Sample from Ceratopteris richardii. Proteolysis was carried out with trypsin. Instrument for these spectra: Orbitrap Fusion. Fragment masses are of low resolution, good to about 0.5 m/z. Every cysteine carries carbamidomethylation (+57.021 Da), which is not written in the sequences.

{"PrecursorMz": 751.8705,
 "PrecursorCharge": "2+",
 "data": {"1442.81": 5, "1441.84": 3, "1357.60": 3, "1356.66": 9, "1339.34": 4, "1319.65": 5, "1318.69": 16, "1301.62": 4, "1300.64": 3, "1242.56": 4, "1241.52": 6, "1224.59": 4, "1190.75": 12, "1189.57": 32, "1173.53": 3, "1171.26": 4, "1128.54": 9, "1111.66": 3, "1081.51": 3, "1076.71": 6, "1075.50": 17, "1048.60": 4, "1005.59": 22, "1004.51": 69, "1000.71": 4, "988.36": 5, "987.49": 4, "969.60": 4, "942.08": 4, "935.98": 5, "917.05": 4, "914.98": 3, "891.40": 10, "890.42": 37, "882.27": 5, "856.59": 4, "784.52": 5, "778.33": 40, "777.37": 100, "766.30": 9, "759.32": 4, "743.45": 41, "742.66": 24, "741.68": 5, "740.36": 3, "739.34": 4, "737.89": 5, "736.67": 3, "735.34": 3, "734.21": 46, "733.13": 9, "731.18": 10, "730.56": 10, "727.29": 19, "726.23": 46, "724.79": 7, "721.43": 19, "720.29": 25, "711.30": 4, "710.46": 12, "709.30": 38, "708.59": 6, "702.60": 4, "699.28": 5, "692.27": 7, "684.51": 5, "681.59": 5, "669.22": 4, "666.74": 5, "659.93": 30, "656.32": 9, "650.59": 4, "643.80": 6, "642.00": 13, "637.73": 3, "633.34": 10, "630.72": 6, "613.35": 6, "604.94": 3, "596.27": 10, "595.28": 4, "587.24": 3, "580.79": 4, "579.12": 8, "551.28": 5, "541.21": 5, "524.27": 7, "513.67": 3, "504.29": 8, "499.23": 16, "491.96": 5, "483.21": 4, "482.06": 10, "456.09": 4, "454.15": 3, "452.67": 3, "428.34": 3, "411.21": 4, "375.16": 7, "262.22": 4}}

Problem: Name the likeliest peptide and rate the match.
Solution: ALENANLGSEELDK (confident)

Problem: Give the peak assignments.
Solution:
  262.22 y2
  375.16 y3
  504.29 y4
  633.34 y5
  720.29 y6
  777.37 y7
  890.42 y8
  1004.51 y9
  1075.50 y10
  1189.57 y11
  1318.69 y12
  659.93 y12++
  499.23 b5
  613.35 b6
  726.23 b7
  1128.54 b11
  1241.52 b12
  1356.66 b13
  759.32 y7-H2O
  987.49 y9-NH3
  1300.64 y12-H2O
  1301.62 y12-NH3
  411.21 b4-NH3
  482.06 b5-NH3
  596.27 b6-NH3
  709.30 b7-NH3
  766.30 b8-NH3
  1224.59 b12-NH3
  742.66 precursor-H2O++
  483.21 b5-NH3 isotope
  710.46 b7-NH3 isotope
  727.29 b7 isotope
  778.33 y7 isotope
  891.40 y8 isotope
  1005.59 y9 isotope
  1190.75 y11 isotope
  1242.56 b12 isotope
  1319.65 y12 isotope
  1357.60 b13 isotope

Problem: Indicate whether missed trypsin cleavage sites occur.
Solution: None present.